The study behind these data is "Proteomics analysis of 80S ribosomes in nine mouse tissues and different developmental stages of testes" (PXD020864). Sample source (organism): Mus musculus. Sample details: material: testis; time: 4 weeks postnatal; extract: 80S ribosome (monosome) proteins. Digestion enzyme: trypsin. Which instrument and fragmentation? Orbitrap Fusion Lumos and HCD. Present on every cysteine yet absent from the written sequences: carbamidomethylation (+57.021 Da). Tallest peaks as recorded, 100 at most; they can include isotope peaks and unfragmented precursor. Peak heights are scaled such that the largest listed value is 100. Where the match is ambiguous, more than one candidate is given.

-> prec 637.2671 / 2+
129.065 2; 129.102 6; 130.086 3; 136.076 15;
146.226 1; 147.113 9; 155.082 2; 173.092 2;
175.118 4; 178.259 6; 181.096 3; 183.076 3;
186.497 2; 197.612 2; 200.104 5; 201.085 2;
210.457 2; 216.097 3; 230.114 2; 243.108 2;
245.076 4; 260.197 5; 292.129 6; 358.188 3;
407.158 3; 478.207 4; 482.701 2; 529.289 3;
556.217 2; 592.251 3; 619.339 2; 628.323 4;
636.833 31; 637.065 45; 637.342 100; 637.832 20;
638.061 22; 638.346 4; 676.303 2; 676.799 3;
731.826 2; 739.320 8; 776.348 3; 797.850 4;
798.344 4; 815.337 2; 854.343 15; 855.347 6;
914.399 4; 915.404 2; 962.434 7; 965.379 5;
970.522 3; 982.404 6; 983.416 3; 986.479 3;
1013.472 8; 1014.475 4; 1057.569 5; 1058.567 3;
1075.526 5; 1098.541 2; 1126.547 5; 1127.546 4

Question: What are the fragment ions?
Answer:
| m/z | ion |
|---|---|
| 175.118 | y1 +R |
| 478.207 | y4 +GMD |
| 592.251 | y5 +N |
| 739.320 | y6 +F |
| 854.343 | y7 +D |
| 982.404 | y8 +Q |
| 129.065 | b2 +GA |
| 292.129 | b3 +Y |
| 965.379 | y8-17 |
| 482.701 | y8-18(2+) |
| 407.158 | internal YQD |
| 136.076 | Imm-Y |
| 855.347 | y7+i |
| 983.416 | y8+i |

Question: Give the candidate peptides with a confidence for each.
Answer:
  GAYQDFNGMDR (prob. 0.99)

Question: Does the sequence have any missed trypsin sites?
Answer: There are none.

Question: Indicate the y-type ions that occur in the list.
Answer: y1, y4, y5, y6, y7 and y8.

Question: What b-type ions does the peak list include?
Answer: b2 and b3.